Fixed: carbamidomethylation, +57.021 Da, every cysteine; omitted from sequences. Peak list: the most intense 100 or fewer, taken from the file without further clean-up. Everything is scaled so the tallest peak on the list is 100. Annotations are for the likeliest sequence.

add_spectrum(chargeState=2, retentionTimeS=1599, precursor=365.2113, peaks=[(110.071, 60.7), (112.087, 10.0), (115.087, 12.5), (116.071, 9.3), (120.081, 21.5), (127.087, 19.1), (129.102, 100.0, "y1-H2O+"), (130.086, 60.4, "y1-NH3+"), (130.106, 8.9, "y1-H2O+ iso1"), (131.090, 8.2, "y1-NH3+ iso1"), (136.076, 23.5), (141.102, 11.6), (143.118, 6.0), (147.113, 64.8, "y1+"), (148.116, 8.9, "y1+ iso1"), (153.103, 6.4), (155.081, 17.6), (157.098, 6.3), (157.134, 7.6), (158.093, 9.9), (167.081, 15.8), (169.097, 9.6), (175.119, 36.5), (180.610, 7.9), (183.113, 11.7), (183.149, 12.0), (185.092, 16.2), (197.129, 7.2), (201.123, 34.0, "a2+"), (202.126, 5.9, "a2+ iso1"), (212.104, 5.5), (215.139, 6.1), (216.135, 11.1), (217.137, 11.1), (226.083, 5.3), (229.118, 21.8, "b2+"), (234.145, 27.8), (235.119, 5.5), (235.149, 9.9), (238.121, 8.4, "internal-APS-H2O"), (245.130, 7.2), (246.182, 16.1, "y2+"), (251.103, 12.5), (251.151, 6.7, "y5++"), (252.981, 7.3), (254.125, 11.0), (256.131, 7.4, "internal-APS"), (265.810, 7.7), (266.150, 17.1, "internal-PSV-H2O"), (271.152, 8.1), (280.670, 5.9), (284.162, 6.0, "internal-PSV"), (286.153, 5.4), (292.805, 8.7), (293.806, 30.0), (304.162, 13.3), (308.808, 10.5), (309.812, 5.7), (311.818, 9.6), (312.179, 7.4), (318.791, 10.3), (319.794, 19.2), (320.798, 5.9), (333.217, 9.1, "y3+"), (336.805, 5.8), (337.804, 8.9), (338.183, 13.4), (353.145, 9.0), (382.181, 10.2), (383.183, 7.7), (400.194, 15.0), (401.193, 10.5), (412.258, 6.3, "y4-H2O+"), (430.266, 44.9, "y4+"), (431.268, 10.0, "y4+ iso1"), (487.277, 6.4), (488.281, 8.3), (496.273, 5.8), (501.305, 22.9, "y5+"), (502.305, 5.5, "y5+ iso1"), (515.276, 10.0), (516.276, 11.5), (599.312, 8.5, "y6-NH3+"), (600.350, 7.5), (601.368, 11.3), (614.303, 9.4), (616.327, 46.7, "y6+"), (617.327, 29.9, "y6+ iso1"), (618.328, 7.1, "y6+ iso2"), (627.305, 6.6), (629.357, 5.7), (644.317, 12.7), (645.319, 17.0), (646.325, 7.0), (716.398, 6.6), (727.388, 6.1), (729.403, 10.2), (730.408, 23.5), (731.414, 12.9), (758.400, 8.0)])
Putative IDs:
1) IDAPSVK | 0.99
Chemical formula: C32H56N8O11 | Monoisotopic mass: 728.4069 Da | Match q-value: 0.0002 | Protein: X-prolyl aminopeptidase 1 (XPNPEP1, A0A5F9C9M4) | Position in protein: 317-323 | Organism: Oryctolagus cuniculus | Measured neutral mass: 728.408 Da | Residues whose order the peaks leave open: none

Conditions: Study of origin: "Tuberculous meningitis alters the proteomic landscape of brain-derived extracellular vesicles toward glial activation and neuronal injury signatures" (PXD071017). The material is from Oryctolagus cuniculus. Proteins were proteolysed with trypsin. Instrument: Orbitrap Exploris 240.